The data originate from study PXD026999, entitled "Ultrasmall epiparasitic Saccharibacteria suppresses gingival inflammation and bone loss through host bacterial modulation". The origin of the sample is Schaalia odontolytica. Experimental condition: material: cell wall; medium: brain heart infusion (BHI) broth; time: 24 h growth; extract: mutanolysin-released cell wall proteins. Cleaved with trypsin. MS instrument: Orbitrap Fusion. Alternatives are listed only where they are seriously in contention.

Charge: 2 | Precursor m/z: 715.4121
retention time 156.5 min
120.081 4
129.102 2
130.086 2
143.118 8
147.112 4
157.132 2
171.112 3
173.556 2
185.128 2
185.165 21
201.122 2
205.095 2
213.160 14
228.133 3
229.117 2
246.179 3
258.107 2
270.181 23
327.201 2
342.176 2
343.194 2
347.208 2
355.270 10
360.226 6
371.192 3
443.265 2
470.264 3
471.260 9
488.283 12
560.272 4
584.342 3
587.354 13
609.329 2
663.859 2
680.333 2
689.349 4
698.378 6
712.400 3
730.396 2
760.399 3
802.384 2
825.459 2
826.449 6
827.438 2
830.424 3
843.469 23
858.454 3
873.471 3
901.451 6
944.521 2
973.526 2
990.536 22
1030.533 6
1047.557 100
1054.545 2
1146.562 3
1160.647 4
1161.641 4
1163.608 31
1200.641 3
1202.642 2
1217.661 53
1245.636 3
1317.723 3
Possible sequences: {"LVGIGFQQVQNVK": 0.99}
Formula: C65H108N18O18
Monoisotopic mass: 1428.8089 Da
Explained intensity: 75%
Bonds covered: 10 of 12
Protein: Collagen-binding protein (APY09_01950, A0A0V8RYJ2)
Residues: 285-297
Taxon: Schaalia odontolytica
Neutral mass: 1428.810 Da
What each peak is:
- imm F, 120.081
- y1-H2O+, 129.102
- y1-NH3+, 130.086
- internal GI-CO, 143.118
- y1+, 147.112
- internal GI, 171.112
- a2+, 185.165
- internal GF, 205.095
- b2+, 213.160
- internal QV, 228.133
- y2+, 246.179
- b3+, 270.181
- internal VGIG, 327.201
- internal VQN, 342.176
- y3-NH3+, 343.194
- y3+, 360.226
- y4-NH3+, 471.260
- y4+, 488.283
- b6+, 587.354
- y11++, 609.329
- b7-NH3+, 698.378
- b8-H2O+, 825.459
- b8-NH3+, 826.449
- b8+, 843.469
- y8+, 990.536
- y9-NH3+, 1030.533
- y9+, 1047.557
- y10+, 1160.647
- y10+ M+1, 1161.641
- y11-NH3+, 1200.641
- y11+, 1217.661